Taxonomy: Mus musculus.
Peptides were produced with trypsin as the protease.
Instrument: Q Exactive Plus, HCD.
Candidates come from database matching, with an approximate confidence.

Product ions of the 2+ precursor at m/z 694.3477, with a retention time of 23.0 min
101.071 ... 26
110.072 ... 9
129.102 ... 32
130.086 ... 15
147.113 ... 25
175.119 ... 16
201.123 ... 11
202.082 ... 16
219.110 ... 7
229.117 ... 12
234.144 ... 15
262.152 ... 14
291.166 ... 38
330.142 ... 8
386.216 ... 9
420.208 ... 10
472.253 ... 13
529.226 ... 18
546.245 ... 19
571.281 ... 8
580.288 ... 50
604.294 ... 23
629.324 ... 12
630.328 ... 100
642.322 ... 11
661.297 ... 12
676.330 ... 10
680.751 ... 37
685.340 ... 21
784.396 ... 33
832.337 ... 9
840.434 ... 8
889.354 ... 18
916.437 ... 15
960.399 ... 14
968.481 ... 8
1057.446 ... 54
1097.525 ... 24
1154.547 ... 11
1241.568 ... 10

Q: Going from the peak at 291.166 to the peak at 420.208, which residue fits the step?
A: A difference of 129.042 is observed; it matches glutamate (E), residue mass 129.043.

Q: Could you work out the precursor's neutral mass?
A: Neutral mass = 2 × (m/z − 1.00728) = 1386.681 Da.

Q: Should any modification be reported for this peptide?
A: No modification to report.

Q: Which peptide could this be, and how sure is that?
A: VESRPTNPSEGSK, probability 99%

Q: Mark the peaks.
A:
129.102 → y1-H2O
130.086 → y1-NH3
147.113 → y1
201.123 → a2
229.117 → b2
234.144 → y2
291.166 → y3
420.208 → y4
472.253 → b4
571.281 → y11-H2O 2+
580.288 → y11 2+
604.294 → y6
685.340 → p-H2O 2+
784.396 → b7
916.437 → y9
968.481 → b9
1097.525 → b10
1154.547 → b11
1241.568 → b12